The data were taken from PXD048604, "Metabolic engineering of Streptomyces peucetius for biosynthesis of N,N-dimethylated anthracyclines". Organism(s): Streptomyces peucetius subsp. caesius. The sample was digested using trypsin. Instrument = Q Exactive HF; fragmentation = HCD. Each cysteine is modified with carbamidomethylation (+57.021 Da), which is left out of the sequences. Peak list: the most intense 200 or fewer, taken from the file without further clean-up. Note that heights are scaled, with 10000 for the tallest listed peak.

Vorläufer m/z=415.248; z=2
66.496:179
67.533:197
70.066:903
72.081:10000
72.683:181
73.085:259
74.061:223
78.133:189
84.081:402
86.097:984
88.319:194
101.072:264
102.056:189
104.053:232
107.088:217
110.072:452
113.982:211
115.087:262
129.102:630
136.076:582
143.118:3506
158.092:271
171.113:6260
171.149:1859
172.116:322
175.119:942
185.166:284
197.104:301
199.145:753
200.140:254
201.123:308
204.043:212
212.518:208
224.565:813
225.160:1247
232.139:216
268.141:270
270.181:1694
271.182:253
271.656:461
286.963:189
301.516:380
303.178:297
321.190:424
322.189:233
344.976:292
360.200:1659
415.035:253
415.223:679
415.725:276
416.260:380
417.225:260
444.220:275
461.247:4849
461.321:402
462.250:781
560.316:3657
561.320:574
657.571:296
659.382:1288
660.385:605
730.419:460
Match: VAVVTGGAR (prob. 85%) or none of these (prob. 15%)
Elemental formula: C35H64N12O11
Backbone bonds with an ion: 7 of 8
Measured neutral mass: 828.481 Da
Residues whose order the peaks leave open: G7-A8
Annotated peaks:
72.081	immonium V
73.085	immonium V isotope
74.061	immonium T
143.118	a2
158.092	y1-NH3
171.113	b2
171.149	internal VV-CO
172.116	b2 isotope
175.119	y1
199.145	internal VV
201.123	internal VT
270.181	b3
271.182	b3 isotope
271.656	y6-H2O 2+
303.178	y3
321.190	y7-H2O 2+
360.200	y4
444.220	y5-NH3
461.247	y5
462.250	y5 isotope
560.316	y6
561.320	y6 isotope
659.382	y7
660.385	y7 isotope
730.419	y8